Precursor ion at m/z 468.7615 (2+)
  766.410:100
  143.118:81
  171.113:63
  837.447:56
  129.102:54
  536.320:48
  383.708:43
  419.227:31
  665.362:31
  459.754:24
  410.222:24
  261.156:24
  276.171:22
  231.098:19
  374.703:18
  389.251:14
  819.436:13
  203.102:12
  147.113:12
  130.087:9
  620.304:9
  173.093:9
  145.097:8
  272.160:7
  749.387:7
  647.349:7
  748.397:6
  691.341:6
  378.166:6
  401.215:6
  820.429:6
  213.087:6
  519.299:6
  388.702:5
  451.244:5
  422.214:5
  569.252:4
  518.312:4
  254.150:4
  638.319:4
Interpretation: VATEFKNK
Assignment confidence: 99%
Lower-ranked matches: none in contention
PTMs: none | Theoretical neutral mass: 935.5076 Da | Share of listed intensity explained: 93% | Backbone bonds with an ion: 7 of 7 | Residues the ladder does not order: none
Fragment assignments:
y6 766.410
a2 143.118
b2 171.113
y7 837.447
y1-H2O 129.102
y4 536.320
y6++ 383.708
y7++ 419.227
y5 665.362
precursor-H2O++ 459.754
y7-H2O++ 410.222
y2 261.156
internal-FK 276.171
internal-TE 231.098
y6-H2O++ 374.703
y3 389.251
y7-H2O 819.436
internal-TE-CO 203.102
y1 147.113
y1-NH3 130.087
internal-AT 173.093
internal-AT-CO 145.097
b3 272.160
y6-NH3 749.387
y5-H2O 647.349
y6-H2O 748.397
internal-TEF 378.166
internal-TE-H2O 213.087
y4-H2O 518.312
b3-H2O 254.150

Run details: Proteolysis: trypsin. Fragmentation by HCD.